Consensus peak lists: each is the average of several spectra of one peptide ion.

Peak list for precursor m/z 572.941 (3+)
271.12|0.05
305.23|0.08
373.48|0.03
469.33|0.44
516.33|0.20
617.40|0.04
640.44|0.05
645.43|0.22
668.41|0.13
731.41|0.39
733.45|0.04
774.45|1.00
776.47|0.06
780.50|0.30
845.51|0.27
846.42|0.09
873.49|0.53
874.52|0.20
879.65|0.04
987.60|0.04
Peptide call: MRLDEEVLM(+15.99)DFFR, firm, 99%
PTMs: oxidation on M9
Calculated monoisotopic mass: 1715.8011 Da
Matched intensity: 81%
Bond coverage: 6 of 12
Residues whose order the peaks leave open: M1-D4, M9-D10, F11-R13
Interpreted peaks:
271.12|0.05 <b2-NH3>
305.23|0.08 <y2-NH3>
373.48|0.03 <n/a>
469.33|0.44 <y3>
516.33|0.20 <b4>
617.40|0.04 <a5>
640.44|0.05 <n/a>
645.43|0.22 <b5>
668.41|0.13 <n/a>
731.41|0.39 <y5>
733.45|0.04 <n/a>
774.45|1.00 <b6>
776.47|0.06 <n/a>
780.50|0.30 <n/a>
845.51|0.27 <a7>
846.42|0.09 <n/a>
873.49|0.53 <b7>
874.52|0.20 <b7 iso1>
879.65|0.04 <n/a>
987.60|0.04 <n/a>

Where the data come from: Taxonomy: Zea mays. Fragmentation type: HCD. Fragment tolerance: 0.5 m/z.